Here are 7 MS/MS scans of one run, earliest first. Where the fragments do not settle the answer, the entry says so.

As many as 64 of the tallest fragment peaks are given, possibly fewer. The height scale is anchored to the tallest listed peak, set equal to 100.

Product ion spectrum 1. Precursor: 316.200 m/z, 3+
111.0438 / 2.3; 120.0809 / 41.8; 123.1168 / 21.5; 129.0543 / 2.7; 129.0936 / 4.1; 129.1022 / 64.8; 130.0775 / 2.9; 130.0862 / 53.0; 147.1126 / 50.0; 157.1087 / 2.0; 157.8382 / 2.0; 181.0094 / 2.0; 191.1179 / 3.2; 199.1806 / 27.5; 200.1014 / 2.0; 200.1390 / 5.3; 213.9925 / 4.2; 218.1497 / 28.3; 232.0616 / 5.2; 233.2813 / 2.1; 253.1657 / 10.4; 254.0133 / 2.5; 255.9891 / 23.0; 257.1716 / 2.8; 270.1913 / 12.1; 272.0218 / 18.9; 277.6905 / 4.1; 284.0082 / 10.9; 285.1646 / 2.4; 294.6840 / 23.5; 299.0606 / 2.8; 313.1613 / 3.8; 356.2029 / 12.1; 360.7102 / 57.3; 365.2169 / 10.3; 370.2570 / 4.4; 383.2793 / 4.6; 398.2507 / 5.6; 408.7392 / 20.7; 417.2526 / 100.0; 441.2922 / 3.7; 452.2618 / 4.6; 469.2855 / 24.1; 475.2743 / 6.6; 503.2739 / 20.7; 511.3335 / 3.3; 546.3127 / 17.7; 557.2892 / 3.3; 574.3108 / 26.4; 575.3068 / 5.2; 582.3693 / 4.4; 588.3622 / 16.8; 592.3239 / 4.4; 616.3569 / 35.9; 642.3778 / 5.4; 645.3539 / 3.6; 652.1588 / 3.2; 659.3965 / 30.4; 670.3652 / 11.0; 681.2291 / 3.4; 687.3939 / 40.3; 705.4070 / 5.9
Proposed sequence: IKARMSLK
Certainty: 0.65
Alternative assignments: something unlisted 0.35
Explained peaks: y7^2+ 417.2526, y1-H2O 129.1022, y1-NH3 130.0862, y1 147.1126, b6 687.3939, y5-H2O 616.3569, y7-NH3^2+ 408.7392, b6-NH3 670.3652, y6 705.4070

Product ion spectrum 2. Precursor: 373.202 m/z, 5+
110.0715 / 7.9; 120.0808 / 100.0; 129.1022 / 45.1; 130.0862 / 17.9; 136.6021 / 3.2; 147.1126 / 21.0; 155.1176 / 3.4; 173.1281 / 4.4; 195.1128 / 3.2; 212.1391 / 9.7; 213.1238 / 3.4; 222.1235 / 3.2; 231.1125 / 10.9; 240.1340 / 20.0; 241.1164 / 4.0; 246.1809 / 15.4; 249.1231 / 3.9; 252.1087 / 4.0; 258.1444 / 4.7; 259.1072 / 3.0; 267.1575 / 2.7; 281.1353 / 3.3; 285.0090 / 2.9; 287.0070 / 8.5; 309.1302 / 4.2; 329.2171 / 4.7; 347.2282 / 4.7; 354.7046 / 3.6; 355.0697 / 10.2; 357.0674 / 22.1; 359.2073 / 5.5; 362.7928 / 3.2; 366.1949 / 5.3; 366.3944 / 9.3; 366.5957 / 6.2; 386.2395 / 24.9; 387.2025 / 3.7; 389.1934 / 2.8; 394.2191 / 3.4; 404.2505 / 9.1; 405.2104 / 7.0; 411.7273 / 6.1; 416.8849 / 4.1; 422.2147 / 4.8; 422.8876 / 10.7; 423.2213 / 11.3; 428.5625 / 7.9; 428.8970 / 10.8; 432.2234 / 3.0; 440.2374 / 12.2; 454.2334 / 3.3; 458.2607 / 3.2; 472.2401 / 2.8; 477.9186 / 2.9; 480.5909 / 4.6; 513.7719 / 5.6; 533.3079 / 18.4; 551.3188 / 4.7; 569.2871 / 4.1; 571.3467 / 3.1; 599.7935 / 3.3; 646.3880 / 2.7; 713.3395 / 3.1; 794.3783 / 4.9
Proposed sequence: KEFGGGHIKDELFGTVK
Certainty: 0.99
Explained peaks: imm(F) 120.0808, y1-H2O 129.1022, y4-H2O 386.2395, y1 147.1126, b2-H2O 240.1340, y5-H2O 533.3079, y1-NH3 130.0862, y2 246.1809, y4 404.2505, imm(H) 110.0715, b3 405.2104, y5 551.3188, b2 258.1444, y3 347.2282, y3-H2O 329.2171, int. GGGH 309.1302, int. GGH 252.1087, b2-NH3 241.1164, b3-H2O 387.2025, b11^2+ 599.7935, b7 713.3395, y5-H2O^2+ 267.1575, y6-H2O 646.3880

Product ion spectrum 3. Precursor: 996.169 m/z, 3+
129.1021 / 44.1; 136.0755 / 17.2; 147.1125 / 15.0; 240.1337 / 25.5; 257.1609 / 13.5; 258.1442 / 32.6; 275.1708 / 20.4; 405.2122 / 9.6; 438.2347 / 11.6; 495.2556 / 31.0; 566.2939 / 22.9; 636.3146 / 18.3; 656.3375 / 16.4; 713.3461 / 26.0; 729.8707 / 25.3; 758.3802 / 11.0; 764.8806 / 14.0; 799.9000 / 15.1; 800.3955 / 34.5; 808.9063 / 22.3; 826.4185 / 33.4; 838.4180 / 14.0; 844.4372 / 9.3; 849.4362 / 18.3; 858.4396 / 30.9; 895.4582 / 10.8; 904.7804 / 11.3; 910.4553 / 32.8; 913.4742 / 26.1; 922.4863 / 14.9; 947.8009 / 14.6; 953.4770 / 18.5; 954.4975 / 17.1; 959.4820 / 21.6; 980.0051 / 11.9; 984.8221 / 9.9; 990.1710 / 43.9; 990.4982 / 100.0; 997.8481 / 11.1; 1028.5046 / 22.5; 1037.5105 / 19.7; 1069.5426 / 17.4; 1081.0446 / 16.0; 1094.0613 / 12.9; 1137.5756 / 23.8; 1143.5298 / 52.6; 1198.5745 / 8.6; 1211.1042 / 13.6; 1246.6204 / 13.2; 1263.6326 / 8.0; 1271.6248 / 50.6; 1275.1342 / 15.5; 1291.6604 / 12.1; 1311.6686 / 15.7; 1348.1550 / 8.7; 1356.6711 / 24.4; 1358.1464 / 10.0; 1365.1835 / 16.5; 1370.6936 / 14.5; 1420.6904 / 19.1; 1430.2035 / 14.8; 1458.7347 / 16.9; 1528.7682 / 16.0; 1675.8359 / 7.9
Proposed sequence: KEFGGGHIKDELFGTVKDDLSFAGYQK
Certainty: 0.99
Explained peaks: prec-NH3^3+ 990.4982, y10 1143.5298, y11 1271.6248, y1-H2O 129.1021, prec-H2O^3+ 990.1710, y7 800.3955, b8 826.4185, y25^3+ 910.4553, b2 258.1442, y4 495.2556, b16^2+ 858.4396, y8 913.4742, b2-H2O 240.1337, b13^2+ 729.8707, b25^2+ 1356.6711, b21^2+ 1137.5756, y5 566.2939, y9 1028.5046, b15^2+ 808.9063, y17^2+ 959.4820, y2 275.1708, b19^2+ 1037.5105, b26^2+ 1420.6904, b16-H2O^2+ 849.4362, y11^2+ 636.3146, b10 1069.5426, imm(Y) 136.0755, b13 1458.7347, y25^2+ 1365.1835, b12^2+ 656.3375, y14 1528.7682, y19^2+ 1081.0446, b12 1311.6686, b24^2+ 1275.1342, b15-H2O^2+ 799.9000, y1 147.1125, b17^2+ 922.4863, y12 1370.6936, y15^2+ 838.4180, y14^2+ 764.8806, b22^2+ 1211.1042, y2-H2O 257.1609, b23^2+ 1246.6204, b20^2+ 1094.0613, b18^2+ 980.0051, y3 438.2347, b14^2+ 758.3802, y8-H2O 895.4582, b3 405.2122, b25-NH3^2+ 1348.1550, b11 1198.5745, y15 1675.8359

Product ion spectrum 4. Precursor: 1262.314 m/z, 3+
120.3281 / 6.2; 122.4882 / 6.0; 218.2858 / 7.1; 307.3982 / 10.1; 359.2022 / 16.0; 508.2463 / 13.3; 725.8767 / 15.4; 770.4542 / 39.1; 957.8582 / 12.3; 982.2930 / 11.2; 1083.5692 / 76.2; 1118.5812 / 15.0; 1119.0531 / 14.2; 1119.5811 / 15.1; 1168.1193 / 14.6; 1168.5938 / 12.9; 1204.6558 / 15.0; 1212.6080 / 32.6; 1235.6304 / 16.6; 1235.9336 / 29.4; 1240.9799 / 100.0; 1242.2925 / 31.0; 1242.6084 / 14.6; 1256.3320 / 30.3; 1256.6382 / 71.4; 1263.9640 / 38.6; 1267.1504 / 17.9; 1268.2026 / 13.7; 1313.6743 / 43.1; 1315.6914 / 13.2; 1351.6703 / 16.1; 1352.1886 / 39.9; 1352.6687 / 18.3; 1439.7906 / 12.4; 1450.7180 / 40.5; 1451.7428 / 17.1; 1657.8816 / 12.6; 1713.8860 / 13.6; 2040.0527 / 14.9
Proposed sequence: M(ox)VNYIQMKLDLERETIELVHTEPTDVAQLPSR
Certainty: 0.45
Alternative assignments: MVNYIQM(ox)KLDLERETIELVHTEPTDVAQLPSR 0.40
Explained peaks, taking the likeliest candidate: prec-CH4SO^3+ 1240.9799, y10 1083.5692, prec-NH3^3+ 1256.6382, y12 1313.6743, y13 1450.7180, y7 770.4542, y11 1212.6080, prec-H2O^3+ 1256.3320, y22^2+ 1267.1504, b22^2+ 1351.6703, y3 359.2022, y13^2+ 725.8767, b9-H2O 1119.5811, b18^2+ 1118.5812, b19^2+ 1168.1193, b29^2+ 1713.8860, y23-H2O^2+ 1315.6914

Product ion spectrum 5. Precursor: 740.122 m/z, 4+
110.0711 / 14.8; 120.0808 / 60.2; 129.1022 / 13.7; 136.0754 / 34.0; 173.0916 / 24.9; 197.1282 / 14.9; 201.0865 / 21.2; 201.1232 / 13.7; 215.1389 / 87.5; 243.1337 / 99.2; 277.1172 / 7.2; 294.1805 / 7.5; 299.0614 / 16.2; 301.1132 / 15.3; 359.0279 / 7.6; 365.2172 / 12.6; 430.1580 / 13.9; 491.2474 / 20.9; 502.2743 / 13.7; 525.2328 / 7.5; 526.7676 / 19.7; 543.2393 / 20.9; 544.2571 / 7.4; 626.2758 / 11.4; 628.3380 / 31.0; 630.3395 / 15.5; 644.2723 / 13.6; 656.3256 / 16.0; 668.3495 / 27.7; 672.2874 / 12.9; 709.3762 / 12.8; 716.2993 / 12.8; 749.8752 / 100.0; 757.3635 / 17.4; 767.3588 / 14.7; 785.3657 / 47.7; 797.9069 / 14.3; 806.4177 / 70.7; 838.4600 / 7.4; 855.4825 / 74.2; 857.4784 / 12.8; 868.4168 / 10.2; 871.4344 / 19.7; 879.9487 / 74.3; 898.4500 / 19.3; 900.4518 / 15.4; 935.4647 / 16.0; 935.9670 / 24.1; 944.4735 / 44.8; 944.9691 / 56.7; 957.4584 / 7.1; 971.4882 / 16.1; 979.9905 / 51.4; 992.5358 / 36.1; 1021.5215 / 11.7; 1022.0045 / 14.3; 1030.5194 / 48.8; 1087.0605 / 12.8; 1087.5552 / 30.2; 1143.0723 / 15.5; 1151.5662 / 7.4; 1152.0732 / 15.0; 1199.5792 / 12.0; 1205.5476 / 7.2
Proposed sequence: IEIGDGAELTAEFLYDEVHPKQHAFK
Certainty: 0.99
Explained peaks: y12^2+ 749.8752, b2 243.1337, a2 215.1389, y14^2+ 879.9487, y7 855.4825, y13^2+ 806.4177, imm(F) 120.0808, y15^2+ 13C 944.9691, y16^2+ 979.9905, y17^2+ 1030.5194, b8 785.3657, y15^2+ 944.4735, y8 992.5358, imm(Y) 136.0754, y18^2+ 13C 1087.5552, y11^2+ 668.3495, int. TA 173.0916, y15-NH3^2+ 935.9670, int. AE 201.0865, y14-NH3^2+ 871.4344, b9 898.4500, y16-NH3^2+ 971.4882, b7 656.3256, y15-H2O^2+ 935.4647, y5 630.3395, y19-NH3^2+ 1143.0723, int. GDGA 301.1132, y19^2+ 13C 1152.0732, imm(H) 110.0711, b8-H2O 767.3588, y13-NH3^2+ 797.9069, y17-NH3^2+ 1022.0045, y1-H2O 129.1022, y4 502.2743, int. PKQHAF 709.3762, y18^2+ 1087.0605, y3 365.2172, b12 1199.5792, y17-H2O^2+ 1021.5215, y2 294.1805, y19^2+ 1151.5662, y7-NH3 838.4600, int. EF 277.1172

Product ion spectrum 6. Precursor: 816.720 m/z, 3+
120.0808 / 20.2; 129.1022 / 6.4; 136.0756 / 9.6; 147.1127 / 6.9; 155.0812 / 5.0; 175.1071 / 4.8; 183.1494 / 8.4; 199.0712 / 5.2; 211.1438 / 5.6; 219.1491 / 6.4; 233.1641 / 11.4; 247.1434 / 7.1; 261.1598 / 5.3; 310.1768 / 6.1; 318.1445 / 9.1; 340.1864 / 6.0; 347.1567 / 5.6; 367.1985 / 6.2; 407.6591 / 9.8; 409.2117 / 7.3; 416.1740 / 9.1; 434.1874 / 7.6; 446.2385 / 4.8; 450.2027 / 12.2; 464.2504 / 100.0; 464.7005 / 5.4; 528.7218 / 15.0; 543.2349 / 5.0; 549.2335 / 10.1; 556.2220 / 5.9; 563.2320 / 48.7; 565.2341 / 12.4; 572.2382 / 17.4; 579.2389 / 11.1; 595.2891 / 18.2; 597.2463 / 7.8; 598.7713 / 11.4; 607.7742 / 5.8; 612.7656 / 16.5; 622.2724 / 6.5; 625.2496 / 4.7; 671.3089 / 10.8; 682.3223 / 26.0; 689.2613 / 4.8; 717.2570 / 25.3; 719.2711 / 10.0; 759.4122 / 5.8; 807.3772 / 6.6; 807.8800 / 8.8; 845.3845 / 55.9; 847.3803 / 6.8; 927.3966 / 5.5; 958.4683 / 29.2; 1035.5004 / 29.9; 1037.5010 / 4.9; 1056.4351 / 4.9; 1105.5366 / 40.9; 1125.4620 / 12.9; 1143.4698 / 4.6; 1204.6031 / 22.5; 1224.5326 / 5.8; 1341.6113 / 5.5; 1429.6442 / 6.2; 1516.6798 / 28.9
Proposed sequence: (ac)-HTHEGDPLESVVFIYSMPGYK
Certainty: 0.99
Explained peaks: y4 464.2504, y7 845.3845, y9 1105.5366, y8 958.4683, y6 682.3223, y10 1204.6031, imm(F) 120.0808, y5 595.2891, int. FI-CO 233.1641, b6 719.2711, imm(Y) 136.0756, int. PGY 318.1445, int. PL-CO 183.1494, int. VF 247.1434, y1 147.1127, int. VF-CO 219.1491, y1-H2O 129.1022, y3 367.1985, y2 310.1768, int. PLE 340.1864, int. PL 211.1438, int. FI 261.1598, int. PG 155.0812, y4-H2O 446.2385

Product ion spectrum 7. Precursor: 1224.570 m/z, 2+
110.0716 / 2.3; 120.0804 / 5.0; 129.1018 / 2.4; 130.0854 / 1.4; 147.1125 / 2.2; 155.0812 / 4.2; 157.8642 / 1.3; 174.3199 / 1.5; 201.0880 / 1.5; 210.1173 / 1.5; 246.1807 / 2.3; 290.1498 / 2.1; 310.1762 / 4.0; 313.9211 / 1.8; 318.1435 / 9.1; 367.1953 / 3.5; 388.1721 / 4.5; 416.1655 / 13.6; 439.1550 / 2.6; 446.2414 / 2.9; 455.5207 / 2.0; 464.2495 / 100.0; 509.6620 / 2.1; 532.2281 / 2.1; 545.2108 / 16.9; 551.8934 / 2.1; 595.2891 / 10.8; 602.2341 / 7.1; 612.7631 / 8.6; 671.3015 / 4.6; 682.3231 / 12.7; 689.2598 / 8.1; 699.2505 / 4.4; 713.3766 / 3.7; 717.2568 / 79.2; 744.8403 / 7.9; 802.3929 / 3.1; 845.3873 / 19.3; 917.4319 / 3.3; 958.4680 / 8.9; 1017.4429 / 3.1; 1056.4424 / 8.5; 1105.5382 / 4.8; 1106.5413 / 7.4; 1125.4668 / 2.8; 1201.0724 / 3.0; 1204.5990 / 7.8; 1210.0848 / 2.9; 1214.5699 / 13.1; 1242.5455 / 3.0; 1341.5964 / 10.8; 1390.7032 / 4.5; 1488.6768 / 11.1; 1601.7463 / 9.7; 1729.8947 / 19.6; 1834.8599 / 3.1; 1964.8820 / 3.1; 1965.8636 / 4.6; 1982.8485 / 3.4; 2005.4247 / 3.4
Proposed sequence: (ac)-HTHEGDPLESVVFIYSMPGYK
Certainty: 0.90
Explained peaks: y4 464.2495, y15 1729.8947, y7 845.3873, y6 682.3231, y5 595.2891, int. PGY 318.1435, y8 958.4680, y10 1204.5990, imm(F) 120.0804, y9 1105.5382, y12 1390.7032, int. PG 155.0812, y2 310.1762, y3 367.1953, b14^2+ 802.3929, y4-H2O 446.2414, int. HEGD 439.1550, y1-H2O 129.1018, imm(H) 110.0716, y1 147.1125, y1-NH3 130.0854

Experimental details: Sample origin: Homo sapiens. Digestion: trypsin. The experiment used HCD for fragmentation.